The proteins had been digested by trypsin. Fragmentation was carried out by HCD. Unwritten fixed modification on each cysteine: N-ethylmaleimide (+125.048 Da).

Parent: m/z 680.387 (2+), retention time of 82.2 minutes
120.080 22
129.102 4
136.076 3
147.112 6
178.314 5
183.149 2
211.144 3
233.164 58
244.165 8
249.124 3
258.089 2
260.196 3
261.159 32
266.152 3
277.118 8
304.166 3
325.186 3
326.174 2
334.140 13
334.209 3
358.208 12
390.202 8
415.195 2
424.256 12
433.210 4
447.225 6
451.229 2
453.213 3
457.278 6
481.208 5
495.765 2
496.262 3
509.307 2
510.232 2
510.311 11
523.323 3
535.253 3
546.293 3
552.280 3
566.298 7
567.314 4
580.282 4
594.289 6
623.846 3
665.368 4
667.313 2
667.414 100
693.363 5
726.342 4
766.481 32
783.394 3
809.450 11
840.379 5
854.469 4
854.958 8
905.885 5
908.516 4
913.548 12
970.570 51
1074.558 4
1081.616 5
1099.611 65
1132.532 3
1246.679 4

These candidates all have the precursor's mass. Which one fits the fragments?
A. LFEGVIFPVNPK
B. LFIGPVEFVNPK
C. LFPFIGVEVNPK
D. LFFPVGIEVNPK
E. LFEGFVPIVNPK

E.

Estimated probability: 99%
Ions assigned:
m/z 147.112: y1 +K
m/z 244.165: y2 +P
m/z 358.208: y3 +N
m/z 457.278: y4 +V
m/z 667.414: y6 +PI
m/z 334.209: y6^2
m/z 766.481: y7 +V
m/z 913.548: y8 +F
m/z 970.570: y9 +G
m/z 1099.611: y10 +E
m/z 1246.679: y11 +F
m/z 623.846: y11^2
m/z 261.159: b2 +LF
m/z 390.202: b3 +E
m/z 447.225: b4 +G
m/z 594.289: b5 +F
m/z 693.363: b6 +V
m/z 129.102: y1-H2O
m/z 233.164: a2
m/z 566.298: a5
m/z 665.368: a6
m/z 183.149: int. PI-CO
m/z 211.144: int. PI
m/z 249.124: int. FE-CO
m/z 277.118: int. FE
m/z 304.166: int. GFV
m/z 334.140: int. FEG
m/z 424.256: int. PIVN
m/z 433.210: int. EGFV
m/z 481.208: int. FEGF
m/z 120.080: imm F